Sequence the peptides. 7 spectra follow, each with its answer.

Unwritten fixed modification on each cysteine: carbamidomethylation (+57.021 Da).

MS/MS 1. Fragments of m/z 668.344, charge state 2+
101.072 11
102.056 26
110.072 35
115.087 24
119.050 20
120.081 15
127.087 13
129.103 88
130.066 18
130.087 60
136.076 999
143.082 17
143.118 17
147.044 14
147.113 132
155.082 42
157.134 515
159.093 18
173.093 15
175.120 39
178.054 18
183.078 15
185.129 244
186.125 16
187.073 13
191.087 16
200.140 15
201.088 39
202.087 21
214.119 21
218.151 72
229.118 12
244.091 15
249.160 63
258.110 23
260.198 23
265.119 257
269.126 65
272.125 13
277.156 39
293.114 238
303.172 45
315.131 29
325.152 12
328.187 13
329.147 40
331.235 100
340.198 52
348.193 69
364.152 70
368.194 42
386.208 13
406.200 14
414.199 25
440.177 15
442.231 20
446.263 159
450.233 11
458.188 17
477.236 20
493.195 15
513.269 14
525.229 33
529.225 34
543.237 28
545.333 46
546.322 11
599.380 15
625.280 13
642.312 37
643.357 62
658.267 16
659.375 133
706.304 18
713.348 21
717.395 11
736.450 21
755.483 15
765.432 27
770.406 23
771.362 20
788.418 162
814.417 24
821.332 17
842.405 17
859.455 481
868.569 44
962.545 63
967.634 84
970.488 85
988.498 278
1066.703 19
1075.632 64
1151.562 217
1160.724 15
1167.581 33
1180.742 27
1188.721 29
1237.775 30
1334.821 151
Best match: ALYEAENVDLAK (0.99)
PTMs: none; Elemental formula: C59H94N14O21; Theoretical neutral mass: 1334.6718 Da; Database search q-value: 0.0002; Protein's organism: Streptomyces rimosus
Peak identities:
136.076 imm Y
157.134 a2
859.455 y8
988.498 y9
265.119 int. YE-CO
185.129 b2
293.114 int. YE
1151.562 y10
788.418 y7
446.263 y4
659.375 y6
147.113 y1
331.235 y3
129.103 y1-H2O
970.488 y9-H2O
218.151 y2
364.152 int. YEA
348.193 b3
249.160 int. LY-CO
130.087 y1-NH3
545.333 y5
329.147 int. NVD
201.088 int. EA
277.156 int. LY
315.131 int. AEN
102.056 imm E
414.199 int. AENV
770.406 y7-H2O
214.119 int. NV
477.236 b4
442.231 int. NVDL
458.188 int. ENVD
186.125 int. NV-CO
493.195 int. YEAE
200.140 y2-H2O
244.091 int. EN
183.078 int. EA-H2O
173.093 int. EA-CO
406.200 int. LYE
328.187 int. VDL
229.118 int. DL

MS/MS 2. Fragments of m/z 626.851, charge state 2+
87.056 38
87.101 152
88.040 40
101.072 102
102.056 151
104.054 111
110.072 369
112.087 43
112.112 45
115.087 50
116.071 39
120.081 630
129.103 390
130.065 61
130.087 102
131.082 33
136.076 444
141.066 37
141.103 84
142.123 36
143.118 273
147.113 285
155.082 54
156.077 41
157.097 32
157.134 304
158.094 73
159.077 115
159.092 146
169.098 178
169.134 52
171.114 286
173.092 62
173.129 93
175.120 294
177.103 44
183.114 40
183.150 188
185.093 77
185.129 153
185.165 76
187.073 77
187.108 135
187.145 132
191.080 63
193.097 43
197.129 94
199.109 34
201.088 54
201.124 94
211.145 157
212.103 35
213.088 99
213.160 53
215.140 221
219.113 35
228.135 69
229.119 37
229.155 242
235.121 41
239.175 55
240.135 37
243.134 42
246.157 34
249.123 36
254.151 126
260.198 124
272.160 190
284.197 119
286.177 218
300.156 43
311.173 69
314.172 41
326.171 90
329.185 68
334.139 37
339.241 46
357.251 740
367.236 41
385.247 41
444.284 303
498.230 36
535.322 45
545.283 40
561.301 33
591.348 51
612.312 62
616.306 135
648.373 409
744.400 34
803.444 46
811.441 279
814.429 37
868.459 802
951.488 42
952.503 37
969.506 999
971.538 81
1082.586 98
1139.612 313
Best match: LGITGYGFSPLK (0.99)
PTMs: none; Elemental formula: C60H93N13O16; Theoretical neutral mass: 1251.6863 Da; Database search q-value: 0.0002; Protein's organism: Streptomyces rimosus
Peak identities:
969.506 y9
868.459 y8
357.251 y3
120.081 imm F
136.076 imm Y
648.373 y6
129.103 y1-H2O
1139.612 y11
444.284 y4
171.114 b2
147.113 y1
811.441 y7
143.118 a2
215.140 int. IT
272.160 int. GIT
183.150 int. PL-CO
211.145 int. PL
187.145 int. IT-CO
254.151 int. GIT-H2O
260.198 y2
284.197 b3
159.077 int. TG
130.087 y1-NH3
1082.586 y10
197.129 int. IT-H2O
185.093 int. SP
329.185 int. GITG
591.348 y5
339.241 y3-H2O
951.488 y9-H2O
367.236 b4-H2O
385.247 b4
141.066 int. TG-H2O
131.082 int. TG-CO
561.301 y11-H2O^2
157.097 int. SP-CO

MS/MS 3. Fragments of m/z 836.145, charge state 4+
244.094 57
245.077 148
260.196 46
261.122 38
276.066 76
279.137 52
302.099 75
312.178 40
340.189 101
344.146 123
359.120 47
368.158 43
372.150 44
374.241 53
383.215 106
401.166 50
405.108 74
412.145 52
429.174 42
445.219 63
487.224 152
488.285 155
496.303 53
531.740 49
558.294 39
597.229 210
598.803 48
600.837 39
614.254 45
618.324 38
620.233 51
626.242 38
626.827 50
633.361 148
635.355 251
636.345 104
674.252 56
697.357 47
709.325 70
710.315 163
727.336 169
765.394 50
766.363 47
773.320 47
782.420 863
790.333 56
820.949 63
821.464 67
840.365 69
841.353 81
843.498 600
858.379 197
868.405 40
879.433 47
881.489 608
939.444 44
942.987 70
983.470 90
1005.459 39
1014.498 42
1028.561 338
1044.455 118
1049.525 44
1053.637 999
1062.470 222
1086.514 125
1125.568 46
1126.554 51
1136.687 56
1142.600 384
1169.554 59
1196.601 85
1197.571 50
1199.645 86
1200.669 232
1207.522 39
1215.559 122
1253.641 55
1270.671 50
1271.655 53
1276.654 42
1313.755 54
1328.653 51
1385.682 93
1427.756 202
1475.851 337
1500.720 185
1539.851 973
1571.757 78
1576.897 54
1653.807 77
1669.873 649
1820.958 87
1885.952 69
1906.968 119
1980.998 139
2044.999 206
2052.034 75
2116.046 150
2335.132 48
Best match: QGAGDQGLMFGYACDETPELM[+15.9949]PLPIHLAHR with an M+1 precursor (0.90)
PTMs: oxidation on M21; Elemental formula: C145H222N40O45S3; Theoretical neutral mass: 3339.5475 Da
Peak identities:
1053.637 y9
1539.851 y13
843.498 y7
1475.851 y13-CH4SO
1200.669 y10
1062.470 b11
597.229 b7-NH3
2044.999 y17
858.379 b9
727.336 b8
710.315 b8-NH3
487.224 int. PELM[+15.9949]
2116.046 y18
633.361 y5
245.077 int. DE
1980.998 y17-CH4SO
1044.455 b11-H2O
383.215 y3
340.189 int. PEL
1820.958 y16-CH4SO
841.353 b9-NH3
276.066 int. CD
2052.034 y18-CH4SO
405.108 int. CDE
709.325 b8-H2O
942.987 y16^2
840.365 b9-H2O
820.949 y14^2
244.094 int. DQ
1576.897 y14-CH4SO
1313.755 y11
496.303 y4
412.145 b5-NH3
697.357 int. PELM[+15.9949]PL
614.254 b7
372.150 int. AGDQ
1049.525 y18-H2O^2
1014.498 y17-NH3^2
429.174 b5
312.178 y2
1207.522 b12-H2O
600.837 y10^2
1005.459 b10

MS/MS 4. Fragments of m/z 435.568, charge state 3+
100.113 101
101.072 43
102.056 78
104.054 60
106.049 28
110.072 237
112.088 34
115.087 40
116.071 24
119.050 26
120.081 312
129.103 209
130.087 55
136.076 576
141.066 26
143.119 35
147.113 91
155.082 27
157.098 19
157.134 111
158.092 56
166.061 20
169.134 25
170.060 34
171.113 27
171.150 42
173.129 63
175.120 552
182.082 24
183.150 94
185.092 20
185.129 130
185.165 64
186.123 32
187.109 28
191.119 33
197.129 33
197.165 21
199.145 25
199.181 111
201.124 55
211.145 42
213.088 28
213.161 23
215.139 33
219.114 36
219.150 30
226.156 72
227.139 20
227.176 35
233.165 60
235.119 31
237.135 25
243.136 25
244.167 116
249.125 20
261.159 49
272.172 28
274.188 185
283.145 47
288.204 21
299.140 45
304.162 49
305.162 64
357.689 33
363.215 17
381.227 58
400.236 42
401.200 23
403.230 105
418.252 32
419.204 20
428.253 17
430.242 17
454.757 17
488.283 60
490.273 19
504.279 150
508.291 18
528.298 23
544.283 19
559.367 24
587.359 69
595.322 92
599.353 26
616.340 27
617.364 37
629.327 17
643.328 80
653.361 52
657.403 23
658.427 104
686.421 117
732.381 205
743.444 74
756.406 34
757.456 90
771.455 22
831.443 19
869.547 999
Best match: GKLEMELTVER (0.90)
PTMs: none; Elemental formula: C55H97N15O19S; Theoretical neutral mass: 1303.6806 Da; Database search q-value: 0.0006; Protein's organism: Streptomyces rimosus
Peak identities:
175.120 y1
504.279 y4
403.230 y3
102.056 imm E
104.054 imm M
158.092 y1-NH3
304.162 y2
617.364 y5
112.088 imm R-NH3
186.123 b2
599.353 y5-H2O
428.253 b4

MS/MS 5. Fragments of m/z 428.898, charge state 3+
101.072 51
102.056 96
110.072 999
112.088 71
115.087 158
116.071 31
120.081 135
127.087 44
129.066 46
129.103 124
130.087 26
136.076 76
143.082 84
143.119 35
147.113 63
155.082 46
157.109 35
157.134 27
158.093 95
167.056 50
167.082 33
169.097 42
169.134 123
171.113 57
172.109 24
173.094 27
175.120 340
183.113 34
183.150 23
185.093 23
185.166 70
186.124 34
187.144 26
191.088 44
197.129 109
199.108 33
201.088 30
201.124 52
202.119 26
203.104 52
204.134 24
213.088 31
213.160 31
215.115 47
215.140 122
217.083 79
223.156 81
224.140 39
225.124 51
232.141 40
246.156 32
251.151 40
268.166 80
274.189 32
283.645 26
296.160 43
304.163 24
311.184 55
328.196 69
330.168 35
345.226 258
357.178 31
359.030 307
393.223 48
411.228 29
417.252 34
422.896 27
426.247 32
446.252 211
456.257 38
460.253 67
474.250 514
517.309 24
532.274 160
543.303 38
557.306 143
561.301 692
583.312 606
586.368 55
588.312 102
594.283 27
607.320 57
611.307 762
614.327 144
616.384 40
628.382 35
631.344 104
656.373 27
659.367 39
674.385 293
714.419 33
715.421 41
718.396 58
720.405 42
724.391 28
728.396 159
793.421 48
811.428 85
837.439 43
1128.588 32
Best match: RPGYHLSELGR (0.99)
PTMs: none; Elemental formula: C56H89N19O16; Theoretical neutral mass: 1283.6735 Da; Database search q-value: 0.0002; Protein's organism: Streptomyces rimosus
Peak identities:
110.072 imm H
611.307 b5
561.301 y5
583.312 a5
474.250 b4
175.120 y1
674.385 y6
345.226 y3
446.252 a4
102.056 imm E
158.093 y1-NH3
811.428 b7
223.156 int. HL-CO
217.083 int. SE
136.076 imm Y
112.088 imm R-NH3
328.196 y3-NH3
171.113 int. LG
311.184 b3
201.124 int. LS
793.421 b7-H2O
215.115 y2-NH3
155.082 int. PG
127.087 int. PG-CO
232.141 y2
251.151 int. HL
456.257 y4-H2O
143.119 int. LG-CO
157.109 y1-H2O
330.168 int. LSE
183.113 int. LS-H2O
1128.588 y10
724.391 b6
594.283 b5-NH3
422.896 precursor-H2O^3
656.373 y6-H2O

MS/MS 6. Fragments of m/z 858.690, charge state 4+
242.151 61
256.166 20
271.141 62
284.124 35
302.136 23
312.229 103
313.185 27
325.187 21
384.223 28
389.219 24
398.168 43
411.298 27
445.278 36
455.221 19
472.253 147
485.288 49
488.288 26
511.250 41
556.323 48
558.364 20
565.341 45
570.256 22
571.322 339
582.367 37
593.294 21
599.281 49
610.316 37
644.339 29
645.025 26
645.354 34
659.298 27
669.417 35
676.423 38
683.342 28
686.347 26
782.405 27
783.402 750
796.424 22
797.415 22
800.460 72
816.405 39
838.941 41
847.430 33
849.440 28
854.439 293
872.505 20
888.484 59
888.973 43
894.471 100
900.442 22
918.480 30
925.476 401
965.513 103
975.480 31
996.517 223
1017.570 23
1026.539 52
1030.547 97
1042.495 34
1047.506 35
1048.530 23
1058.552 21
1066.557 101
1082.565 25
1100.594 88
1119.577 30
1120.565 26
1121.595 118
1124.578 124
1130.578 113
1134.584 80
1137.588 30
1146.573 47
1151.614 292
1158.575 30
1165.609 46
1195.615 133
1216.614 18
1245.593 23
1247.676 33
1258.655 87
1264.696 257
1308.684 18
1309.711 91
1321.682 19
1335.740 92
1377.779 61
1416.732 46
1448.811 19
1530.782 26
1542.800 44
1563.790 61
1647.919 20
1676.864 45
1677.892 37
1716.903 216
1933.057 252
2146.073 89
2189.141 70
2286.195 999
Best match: GAIFVEETAEVPEGNIVIFSAHGVAPVVHDEAK (0.99)
PTMs: none; Elemental formula: C155H239N39O49; Theoretical neutral mass: 3430.7409 Da; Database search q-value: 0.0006; Protein's organism: Streptomyces rimosus
Peak identities:
2286.195 y22
854.439 precursor-NH3^4
1121.595 y11
965.513 y9
894.471 y8
1030.547 y20^2
1258.655 y12
1134.584 y22-H2O^2
2189.141 y21
242.151 b3
1563.790 y15
888.484 y17^2
599.281 y5
1146.573 b11
1416.732 y14
1676.864 y16
398.168 int. PEGN
511.250 int. PEGNI
838.941 y16^2
1047.506 b10
284.124 int. PEG
847.430 b8
384.223 int. GNIV
782.405 y15^2
488.288 b5
389.219 b4
302.136 int. ETA
797.415 y7
900.442 b9-H2O
325.187 int. GVAP

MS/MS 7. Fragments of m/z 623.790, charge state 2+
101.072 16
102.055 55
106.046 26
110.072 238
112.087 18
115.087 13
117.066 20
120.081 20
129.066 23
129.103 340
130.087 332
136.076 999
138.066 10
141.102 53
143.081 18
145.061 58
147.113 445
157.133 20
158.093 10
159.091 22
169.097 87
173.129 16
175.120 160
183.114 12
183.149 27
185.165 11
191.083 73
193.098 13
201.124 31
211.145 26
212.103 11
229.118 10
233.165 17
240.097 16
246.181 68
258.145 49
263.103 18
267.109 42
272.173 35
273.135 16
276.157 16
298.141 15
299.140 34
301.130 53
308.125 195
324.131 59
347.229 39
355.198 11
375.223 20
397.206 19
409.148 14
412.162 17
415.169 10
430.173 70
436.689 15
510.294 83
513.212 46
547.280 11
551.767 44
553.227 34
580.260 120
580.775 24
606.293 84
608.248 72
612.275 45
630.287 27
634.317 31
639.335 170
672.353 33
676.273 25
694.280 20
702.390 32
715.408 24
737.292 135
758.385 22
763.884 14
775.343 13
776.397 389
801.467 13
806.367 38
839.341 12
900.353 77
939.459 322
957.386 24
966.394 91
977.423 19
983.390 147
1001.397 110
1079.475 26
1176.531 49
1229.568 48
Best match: SGYYHEYTVK (0.99)
PTMs: none; Elemental formula: C58H79N13O18; Theoretical neutral mass: 1245.5666 Da; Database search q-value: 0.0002; Protein's organism: Streptomyces rimosus
Peak identities:
136.076 imm Y
147.113 y1
776.397 y6
129.103 y1-H2O
130.087 y1-NH3
939.459 y7
110.072 imm H
308.125 b3
639.335 y5
983.390 b8-H2O
737.292 b6
1001.397 b8
510.294 y4
900.353 b7
608.248 b5
430.173 int. YHE
246.181 y2
145.061 b2
102.055 imm E
301.130 int. YH
551.767 y8^2
267.109 int. HE
347.229 y3
201.124 int. TV
758.385 y6-H2O
117.066 a2
412.162 int. YHE-H2O
173.129 int. TV-CO
273.135 int. YH-CO
183.114 int. TV-H2O

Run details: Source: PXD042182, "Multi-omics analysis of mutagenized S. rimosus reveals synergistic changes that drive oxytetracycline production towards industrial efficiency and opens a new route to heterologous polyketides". Species sampled: Streptomyces rimosus subsp. rimosus. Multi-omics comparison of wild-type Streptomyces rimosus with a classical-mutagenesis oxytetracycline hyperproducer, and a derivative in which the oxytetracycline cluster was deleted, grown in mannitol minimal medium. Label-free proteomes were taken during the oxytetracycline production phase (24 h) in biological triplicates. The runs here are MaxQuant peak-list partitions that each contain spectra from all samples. The proteins underwent trypsin digestion. Mass spectrometer used: Q Exactive HF. Multiply charged fragments may be listed at their singly charged m/z, since the data were charge-deconvoluted.